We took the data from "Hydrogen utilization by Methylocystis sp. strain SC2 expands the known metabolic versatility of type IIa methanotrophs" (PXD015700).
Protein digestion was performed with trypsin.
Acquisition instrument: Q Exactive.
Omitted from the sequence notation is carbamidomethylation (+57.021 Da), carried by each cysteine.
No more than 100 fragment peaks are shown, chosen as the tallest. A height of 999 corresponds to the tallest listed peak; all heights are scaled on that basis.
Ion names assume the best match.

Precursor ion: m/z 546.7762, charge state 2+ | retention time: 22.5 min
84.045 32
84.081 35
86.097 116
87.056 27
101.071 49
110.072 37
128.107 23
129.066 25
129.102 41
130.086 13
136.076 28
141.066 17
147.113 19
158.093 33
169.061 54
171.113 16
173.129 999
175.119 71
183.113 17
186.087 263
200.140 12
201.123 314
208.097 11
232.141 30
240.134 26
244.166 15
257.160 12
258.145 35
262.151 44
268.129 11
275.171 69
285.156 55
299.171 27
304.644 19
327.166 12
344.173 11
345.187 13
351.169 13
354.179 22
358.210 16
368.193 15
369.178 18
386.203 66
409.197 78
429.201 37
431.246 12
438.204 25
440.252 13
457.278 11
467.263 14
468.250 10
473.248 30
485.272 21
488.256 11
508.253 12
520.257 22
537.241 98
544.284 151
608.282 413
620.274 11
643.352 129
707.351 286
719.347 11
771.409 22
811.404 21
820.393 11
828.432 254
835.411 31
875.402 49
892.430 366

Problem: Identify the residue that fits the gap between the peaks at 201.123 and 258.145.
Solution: Subtraction gives 57.022, which matches the residue mass of glycine (G) (57.021).

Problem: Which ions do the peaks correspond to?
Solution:
84.05 Imm-Q-NH3
86.10 Imm-L/I
101.07 Imm-Q
158.09 y1-NH3
171.11 int. IG
173.13 a2
175.12 y1
183.11 b2-H2O
186.09 int. GQ
201.12 b2
240.13 b3-H2O
258.15 b3
262.15 y2
285.16 int. GQV
299.17 int. IGQ
304.64 y5 2+
345.19 y3-CH4SO
354.18 y6 2+
358.21 a4
368.19 b4-H2O
369.18 b4-NH3
386.20 b4
438.20 y8-NH3 2+
457.28 a5
467.26 b5-H2O
468.25 b5-NH3
473.25 y4-CH4SO
485.27 b5
537.24 y4
544.28 y5-CH4SO
608.28 y5
643.35 y6-CH4SO
707.35 y6
771.41 y7-CH4SO
828.43 y8-CH4SO
835.41 y7
875.40 y8-NH3
892.43 y8

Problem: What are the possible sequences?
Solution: SIGQVAQM[Oxidation]SR (confident, 99%)

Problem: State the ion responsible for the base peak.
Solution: The ion observed at m/z 173.129 is a2. It represents the first 2 residues (SI), charge 1+, minus CO.

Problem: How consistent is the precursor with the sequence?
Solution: Error -1.4 ppm vs. calculated m/z 546.7769.

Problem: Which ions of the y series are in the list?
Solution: y1, y2, y4, y5, y6, y7 and y8.

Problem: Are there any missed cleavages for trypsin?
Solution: It has none.